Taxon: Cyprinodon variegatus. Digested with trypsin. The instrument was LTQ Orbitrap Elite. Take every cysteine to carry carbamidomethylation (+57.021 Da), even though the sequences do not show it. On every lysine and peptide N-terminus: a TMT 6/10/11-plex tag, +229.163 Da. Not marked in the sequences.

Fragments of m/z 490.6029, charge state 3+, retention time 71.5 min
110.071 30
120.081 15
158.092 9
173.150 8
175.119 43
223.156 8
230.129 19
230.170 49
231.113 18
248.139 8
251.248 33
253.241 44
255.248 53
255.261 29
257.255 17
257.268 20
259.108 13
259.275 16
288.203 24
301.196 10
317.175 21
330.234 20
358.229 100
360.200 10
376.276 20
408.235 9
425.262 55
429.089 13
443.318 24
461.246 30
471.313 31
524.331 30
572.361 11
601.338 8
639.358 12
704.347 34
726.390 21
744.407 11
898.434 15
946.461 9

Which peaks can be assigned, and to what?
175.119: y1 +R
288.203: y2 +L
425.262: y3 +H
524.331: y4 +V
639.358: y5 +D
726.390: y6 +S
898.434: y8 +GN[Deamidated]
358.229: b1 +Q
471.313: b2 +I
572.361: b3 +T
744.407: b5 +GN[Deamidated]
946.461: b7 +SD
158.092: y1-NH3
408.235: y3-NH3
330.234: a1
443.318: a2
110.071: Imm-H
230.170: tag ion

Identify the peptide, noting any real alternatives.
QITGN[Deamidated]SDVHLR [almost certain]

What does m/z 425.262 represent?
The peak at m/z 425.262 is y3: the last 3 residues (HLR), charge 1+.

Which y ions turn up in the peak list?
y1, y2, y3, y4, y5, y6 and y8.

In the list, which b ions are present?
b1, b2, b3, b5 and b7.